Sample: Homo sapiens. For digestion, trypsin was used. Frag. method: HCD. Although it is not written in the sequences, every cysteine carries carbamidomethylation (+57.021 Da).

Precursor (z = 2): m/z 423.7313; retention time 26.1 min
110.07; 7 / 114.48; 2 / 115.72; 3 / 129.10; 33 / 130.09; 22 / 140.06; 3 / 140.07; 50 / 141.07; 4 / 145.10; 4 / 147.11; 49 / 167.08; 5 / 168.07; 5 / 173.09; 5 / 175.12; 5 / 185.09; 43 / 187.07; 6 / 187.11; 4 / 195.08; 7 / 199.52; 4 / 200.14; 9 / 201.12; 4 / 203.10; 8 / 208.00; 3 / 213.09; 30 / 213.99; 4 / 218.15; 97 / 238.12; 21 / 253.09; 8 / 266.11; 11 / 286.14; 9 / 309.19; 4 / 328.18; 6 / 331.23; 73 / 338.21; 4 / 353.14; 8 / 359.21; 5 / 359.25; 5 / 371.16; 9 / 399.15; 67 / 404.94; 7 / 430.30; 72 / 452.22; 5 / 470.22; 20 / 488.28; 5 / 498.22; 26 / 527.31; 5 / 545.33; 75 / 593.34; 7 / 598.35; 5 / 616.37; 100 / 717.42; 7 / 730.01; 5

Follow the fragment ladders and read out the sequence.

The precursor at m/z 423.7313, charge 2+, has a neutral mass of 845.448 Da.

Series: y; read from: C-terminus; start: water plus a proton (19.018):
y1 147.11: +128.09 = K
y2 218.15: +71.04 = A
y3 331.23: +113.08 = L/I
y4 430.30: +99.07 = V
y5 545.33: +115.03 = D
y6 616.37: +71.04 = A
y7 717.42: +101.05 = T
Gap from the last y ion to MH+: 129.04 = E

The spectrum is assigned to ETADVIAK, calculated mass 845.449 Da. The steps do not tell L from I, so the letters chosen there are not shown by the ladders.

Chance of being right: 0.99
Fragment matches:
m/z 616.37: y6
m/z 218.15: y2
m/z 545.33: y5
m/z 331.23: y3
m/z 430.30: y4
m/z 399.15: b4-H2O
m/z 147.11: y1
m/z 129.10: y1-H2O
m/z 213.09: b2-H2O
m/z 498.22: b5-H2O
m/z 130.09: y1-NH3
m/z 286.14: ADV internal
m/z 200.14: y2-H2O
m/z 203.10: a2
m/z 717.42: y7
m/z 187.07: AD internal
m/z 328.18: DVI internal
m/z 359.21: y7++
m/z 598.35: y6-H2O
m/z 173.09: TA internal
m/z 145.10: TA-CO internal
m/z 201.12: y2-NH3